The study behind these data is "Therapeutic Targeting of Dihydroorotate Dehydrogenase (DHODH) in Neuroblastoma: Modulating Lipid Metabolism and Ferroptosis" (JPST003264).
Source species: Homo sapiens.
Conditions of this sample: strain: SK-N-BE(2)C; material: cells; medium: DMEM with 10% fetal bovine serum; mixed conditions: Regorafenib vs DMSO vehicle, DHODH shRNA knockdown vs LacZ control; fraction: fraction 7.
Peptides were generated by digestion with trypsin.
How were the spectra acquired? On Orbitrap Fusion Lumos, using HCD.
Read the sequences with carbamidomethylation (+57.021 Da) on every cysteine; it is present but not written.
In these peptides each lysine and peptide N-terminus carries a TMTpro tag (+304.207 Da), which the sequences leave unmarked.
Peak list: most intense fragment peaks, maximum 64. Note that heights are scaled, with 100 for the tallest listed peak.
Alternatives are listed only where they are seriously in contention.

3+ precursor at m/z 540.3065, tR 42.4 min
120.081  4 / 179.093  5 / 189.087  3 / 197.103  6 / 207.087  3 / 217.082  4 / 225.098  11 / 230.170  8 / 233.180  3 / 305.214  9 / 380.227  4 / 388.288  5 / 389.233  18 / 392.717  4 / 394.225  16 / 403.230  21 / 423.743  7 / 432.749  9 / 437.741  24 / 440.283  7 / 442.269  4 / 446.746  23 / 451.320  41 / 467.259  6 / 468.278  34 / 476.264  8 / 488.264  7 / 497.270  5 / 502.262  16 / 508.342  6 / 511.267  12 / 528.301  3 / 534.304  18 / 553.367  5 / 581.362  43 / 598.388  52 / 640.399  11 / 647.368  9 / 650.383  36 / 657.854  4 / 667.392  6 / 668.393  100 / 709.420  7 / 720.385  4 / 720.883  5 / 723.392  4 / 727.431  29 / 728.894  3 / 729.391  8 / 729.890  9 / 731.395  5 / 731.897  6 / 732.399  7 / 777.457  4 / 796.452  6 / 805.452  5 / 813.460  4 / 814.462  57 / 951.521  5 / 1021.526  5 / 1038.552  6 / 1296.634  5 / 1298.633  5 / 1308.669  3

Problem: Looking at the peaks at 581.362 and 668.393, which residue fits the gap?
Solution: A difference of 87.031 is observed; it matches serine (S), residue mass 87.032.

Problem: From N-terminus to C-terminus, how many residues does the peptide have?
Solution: It contains 8 residues.

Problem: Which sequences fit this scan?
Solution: YLSHSEFK
Probability correct: 0.99

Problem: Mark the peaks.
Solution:
| m/z | ion |
|---|---|
| 120.08 | imm F |
| 189.09 | int. SE-CO |
| 197.10 | int. SH-CO |
| 207.09 | int. SH-H2O |
| 217.08 | int. SE |
| 225.10 | int. SH |
| 305.21 | whole tag |
| 394.23 | b(4)-H2O++ |
| 403.23 | b(4)++ |
| 437.74 | b(5)-H2O++ |
| 440.28 | a(1) |
| 446.75 | b(5)++ |
| 451.32 | y(1) |
| 467.26 | y(5)-H2O++ |
| 468.28 | b(1) |
| 476.26 | y(5)++ |
| 502.26 | b(6)-H2O++ |
| 511.27 | b(6)++ |
| 534.30 | precursor-H2O+++ |
| 553.37 | a(2) |
| 581.36 | b(2) |
| 598.39 | y(2) |
| 640.40 | a(3) |
| 650.38 | b(3)-H2O |
| 668.39 | b(3) |
| 709.42 | y(3)-H2O |
| 727.43 | y(3) |
| 777.46 | a(4) |
| 796.45 | y(4)-H2O |
| 805.45 | b(4) |
| 814.46 | y(4) |
| 951.52 | y(5) |
| 1021.53 | b(6) |
| 1038.55 | y(6) |

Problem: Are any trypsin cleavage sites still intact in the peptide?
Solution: Missed cleavages: none.

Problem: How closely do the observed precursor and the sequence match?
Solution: Since the calculated m/z is 540.3077, the error works out to -2.2 ppm.